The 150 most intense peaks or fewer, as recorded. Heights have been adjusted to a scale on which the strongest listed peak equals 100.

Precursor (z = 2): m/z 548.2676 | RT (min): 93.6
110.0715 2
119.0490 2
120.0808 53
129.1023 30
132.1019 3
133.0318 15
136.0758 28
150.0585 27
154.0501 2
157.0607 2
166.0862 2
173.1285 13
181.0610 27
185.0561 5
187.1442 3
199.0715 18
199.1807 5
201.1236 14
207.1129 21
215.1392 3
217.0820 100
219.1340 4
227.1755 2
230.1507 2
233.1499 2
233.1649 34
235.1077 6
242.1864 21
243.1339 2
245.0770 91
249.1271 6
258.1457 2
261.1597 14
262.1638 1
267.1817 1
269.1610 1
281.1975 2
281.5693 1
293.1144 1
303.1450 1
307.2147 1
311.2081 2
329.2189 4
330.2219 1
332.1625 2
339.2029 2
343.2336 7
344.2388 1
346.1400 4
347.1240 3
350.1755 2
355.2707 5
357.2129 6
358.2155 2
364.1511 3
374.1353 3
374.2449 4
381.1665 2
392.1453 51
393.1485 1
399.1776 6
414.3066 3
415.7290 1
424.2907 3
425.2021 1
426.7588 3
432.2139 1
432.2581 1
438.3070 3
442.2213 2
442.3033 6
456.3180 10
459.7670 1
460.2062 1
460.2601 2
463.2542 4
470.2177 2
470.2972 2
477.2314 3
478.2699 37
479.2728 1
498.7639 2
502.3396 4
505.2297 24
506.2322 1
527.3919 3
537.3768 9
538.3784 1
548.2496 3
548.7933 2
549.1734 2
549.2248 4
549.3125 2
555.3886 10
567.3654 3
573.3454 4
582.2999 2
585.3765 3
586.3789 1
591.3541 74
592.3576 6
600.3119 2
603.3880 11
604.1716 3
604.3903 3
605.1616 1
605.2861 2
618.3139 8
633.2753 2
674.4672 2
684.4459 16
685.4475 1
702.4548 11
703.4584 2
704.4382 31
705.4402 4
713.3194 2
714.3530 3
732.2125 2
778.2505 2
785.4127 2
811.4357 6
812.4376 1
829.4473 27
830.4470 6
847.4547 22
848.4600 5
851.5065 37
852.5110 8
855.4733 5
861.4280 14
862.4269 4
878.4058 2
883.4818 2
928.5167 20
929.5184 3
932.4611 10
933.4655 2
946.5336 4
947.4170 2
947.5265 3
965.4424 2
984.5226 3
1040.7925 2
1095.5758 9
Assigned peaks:
y(1) +I 132.1019
y(2) +S 219.1340
y(4) +PF 463.2542
y(5) +H 600.3119
y(6) +N 714.3530
y(7) +F 861.4280
y(8) +A 932.4611
b(2) +YA 235.1077
b(5) +FNH 633.2753
y(2)-H2O 201.1236
y(5)-H2O 582.2999
a(2) 207.1129
a(5) 605.2861
imm H 110.0715
imm F 120.0808
imm Y 136.0758
y(7) 13C 862.4269
y(8) 13C 933.4655
Peptide call: YAFNHPFSI, probability 0.90
Mods: none
Calculated monoisotopic mass: 1094.5185 Da
Error: +1.9 ppm
Share of listed intensity explained: 14%
Cleavages seen: 7 of 8
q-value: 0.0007
From protein: Hepatocyte nuclear factor 3-beta (FOXA2, Q9Y261)
Location: 370-378
Taxon: Homo sapiens
Precursor neutral mass: 1094.521 Da
Order not fixed by the main ion series: P6-F7
Further peaks fit a co-eluting peptide: DEFIIKTVM, charge 2, m/z 548.29; its peaks: y(1) 150.0585, b(2) 245.0770, y(2) 249.1271, y(3) 350.1755, b(3) 392.1453, y(4) 478.2699, b(4) 505.2297, y(5) 591.3541, b(5) 618.3139, y(6) 704.4382, b(7) 847.4547, y(7) 851.5065

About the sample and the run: Source organism: Homo sapiens. Recorded for this sample: material: primary tumor tissue (large intestine); clinical group: colorectal adenocarcinoma; extract: HLA class I peptides (W6/32 immunoprecipitation). No protease was used to prepare these peptides. Tandem mass spectra were obtained on Orbitrap Ascend.